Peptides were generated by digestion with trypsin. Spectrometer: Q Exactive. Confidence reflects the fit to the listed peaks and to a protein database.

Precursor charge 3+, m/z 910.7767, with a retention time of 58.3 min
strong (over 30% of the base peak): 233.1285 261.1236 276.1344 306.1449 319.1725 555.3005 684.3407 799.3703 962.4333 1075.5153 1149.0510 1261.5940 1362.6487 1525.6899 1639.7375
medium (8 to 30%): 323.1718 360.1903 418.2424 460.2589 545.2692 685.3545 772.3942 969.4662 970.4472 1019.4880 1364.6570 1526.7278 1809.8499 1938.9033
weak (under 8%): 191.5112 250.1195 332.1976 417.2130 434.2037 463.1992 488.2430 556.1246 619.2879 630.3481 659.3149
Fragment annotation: 233.1285 = PY-CO internal, 261.1236 = PY internal, 276.1344 = FQ internal, 306.1449 = b3, 319.1725 = y3, 360.1903 = PYV internal, 417.2130 = PYVG internal, 418.2424 = y4, 434.2037 = b4, 545.2692 = PYVGAG internal, 555.3005 = y5, 684.3407 = y6, 799.3703 = y7, 962.4333 = y8, 969.4662 = y17++, 1075.5153 = y9, 1149.0510 = y20++, 1261.5940 = y10, 1362.6487 = y11, 1525.6899 = y12, 1639.7375 = y13, 1809.8499 = y15
Potential peptides:
1. SAFQPYVGAGINYTWIYDEHVGSR [0.99]
PTMs: none
Molecular formula: C126H176N32O37
Monoisotopic mass: 2729.2874 Da
Mass error: +7.6 ppm
Measured neutral mass: 2729.308 Da
Residues the ladder does not order: S1-F3, P5-V7, G8-A9, G10-I11, G22-R24